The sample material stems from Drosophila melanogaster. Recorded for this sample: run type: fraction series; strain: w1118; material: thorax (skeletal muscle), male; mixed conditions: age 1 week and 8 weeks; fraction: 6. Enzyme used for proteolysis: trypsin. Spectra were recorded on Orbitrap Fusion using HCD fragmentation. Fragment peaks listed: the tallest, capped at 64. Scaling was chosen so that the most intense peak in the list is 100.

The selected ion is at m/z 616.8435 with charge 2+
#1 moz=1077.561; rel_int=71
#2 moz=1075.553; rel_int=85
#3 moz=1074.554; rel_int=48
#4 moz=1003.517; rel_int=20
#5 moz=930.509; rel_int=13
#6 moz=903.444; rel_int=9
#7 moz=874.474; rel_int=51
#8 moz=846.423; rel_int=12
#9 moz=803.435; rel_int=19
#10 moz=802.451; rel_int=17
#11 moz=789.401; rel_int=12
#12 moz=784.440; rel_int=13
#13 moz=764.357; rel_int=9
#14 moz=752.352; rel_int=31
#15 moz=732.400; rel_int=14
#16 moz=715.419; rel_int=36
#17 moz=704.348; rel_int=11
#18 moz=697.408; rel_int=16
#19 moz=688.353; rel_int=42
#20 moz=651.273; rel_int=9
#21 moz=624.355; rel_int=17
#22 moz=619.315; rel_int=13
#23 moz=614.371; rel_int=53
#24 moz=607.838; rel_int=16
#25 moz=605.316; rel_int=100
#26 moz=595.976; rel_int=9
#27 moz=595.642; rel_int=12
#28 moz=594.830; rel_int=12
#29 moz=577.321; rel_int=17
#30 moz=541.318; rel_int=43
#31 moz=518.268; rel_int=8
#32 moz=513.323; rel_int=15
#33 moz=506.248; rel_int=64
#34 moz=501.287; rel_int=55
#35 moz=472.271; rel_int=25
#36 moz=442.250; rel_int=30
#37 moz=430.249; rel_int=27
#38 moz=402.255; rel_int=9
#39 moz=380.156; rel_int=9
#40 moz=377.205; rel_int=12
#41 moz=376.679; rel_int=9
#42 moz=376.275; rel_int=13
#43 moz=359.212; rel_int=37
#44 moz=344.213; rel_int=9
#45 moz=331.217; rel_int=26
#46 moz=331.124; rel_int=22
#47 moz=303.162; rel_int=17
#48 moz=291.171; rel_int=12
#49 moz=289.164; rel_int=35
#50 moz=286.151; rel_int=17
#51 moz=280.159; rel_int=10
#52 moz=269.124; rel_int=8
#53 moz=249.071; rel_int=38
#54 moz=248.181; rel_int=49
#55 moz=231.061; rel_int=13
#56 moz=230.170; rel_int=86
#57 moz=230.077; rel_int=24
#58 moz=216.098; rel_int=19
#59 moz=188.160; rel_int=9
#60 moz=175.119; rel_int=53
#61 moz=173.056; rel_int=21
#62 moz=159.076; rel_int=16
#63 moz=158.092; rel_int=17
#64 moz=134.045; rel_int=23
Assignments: 158.092 = y1-NH3 | 175.119 = y1 | 230.170 = cleaved tag | 286.151 = y2-NH3 | 331.217 = a1 | 359.212 = b1 | 402.255 = a2 | 430.249 = b2 | 501.287 = b3 | 518.268 = y4 | 607.838 = precursor-H2O++ | 614.371 = b4 | 619.315 = y5 | 697.408 = b5-H2O | 715.419 = b5 | 732.400 = y6 | 784.440 = b6-H2O | 802.451 = b6 | 803.435 = y7 | 874.474 = y8 | 930.509 = b7
Likeliest peptide: (+229.16)-EAALTSQQR
Estimated confidence: high, 99%
Calculated mass: 1231.6724 Da
Precursor mass error: +0.1 ppm
Intensity explained: 36%
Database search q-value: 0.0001
From protein: Palmitoyltransferase Hip14 (Hip14, Q9VUW9)
Protein's organism: Drosophila melanogaster